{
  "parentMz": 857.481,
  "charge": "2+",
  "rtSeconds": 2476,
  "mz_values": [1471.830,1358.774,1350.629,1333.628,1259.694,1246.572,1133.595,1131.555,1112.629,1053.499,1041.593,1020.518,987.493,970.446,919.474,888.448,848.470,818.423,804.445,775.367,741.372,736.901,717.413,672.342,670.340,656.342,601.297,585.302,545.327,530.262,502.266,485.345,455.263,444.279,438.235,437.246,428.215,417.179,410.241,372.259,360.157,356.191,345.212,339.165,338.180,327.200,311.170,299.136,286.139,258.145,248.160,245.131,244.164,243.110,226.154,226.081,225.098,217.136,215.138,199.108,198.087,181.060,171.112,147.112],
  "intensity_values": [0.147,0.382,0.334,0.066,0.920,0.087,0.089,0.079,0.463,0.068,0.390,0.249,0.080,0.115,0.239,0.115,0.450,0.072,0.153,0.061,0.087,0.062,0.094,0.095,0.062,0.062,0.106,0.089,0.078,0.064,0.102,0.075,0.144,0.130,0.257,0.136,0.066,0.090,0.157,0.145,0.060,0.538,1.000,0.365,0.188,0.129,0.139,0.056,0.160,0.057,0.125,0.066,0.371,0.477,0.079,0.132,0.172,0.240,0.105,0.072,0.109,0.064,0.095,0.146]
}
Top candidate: QNLVFAGQELELKPK (0.99)
Modifications: none; Molecular formula: C78H128N20O23; Calculated mass: 1712.9461 Da; Explained intensity: 56%; Bond coverage: 10 of 14; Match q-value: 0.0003; Taxon: Arabidopsis thaliana; Measured neutral mass: 1712.947 Da; Residues whose order the peaks leave open: Q1-N2, G7-E9, L10-E11
Peaks accounted for: [(147.112, "y1"), (244.164, "y2"), (372.259, "y3"), (485.345, "y4"), (1041.593, "y9"), (1112.629, "y10"), (1259.694, "y11"), (1358.774, "y12"), (1471.830, "y13"), (243.110, "b2"), (356.191, "b3"), (455.263, "b4"), (987.493, "b9"), (226.154, "y2-H2O"), (225.098, "b2-H2O"), (226.081, "b2-NH3"), (338.180, "b3-H2O"), (339.165, "b3-NH3"), (437.246, "b4-H2O"), (438.235, "b4-NH3"), (585.302, "b5-NH3"), (656.342, "b6-NH3"), (970.446, "b9-NH3"), (848.470, "precursor-H2O++"), (327.200, "NLV internal"), (428.215, "GQEL internal")]

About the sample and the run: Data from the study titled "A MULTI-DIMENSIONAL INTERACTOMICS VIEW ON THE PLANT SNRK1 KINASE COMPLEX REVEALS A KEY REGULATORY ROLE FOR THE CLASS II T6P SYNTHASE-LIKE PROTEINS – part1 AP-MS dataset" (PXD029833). Sample species: Arabidopsis thaliana. Peptides were produced with trypsin as the protease.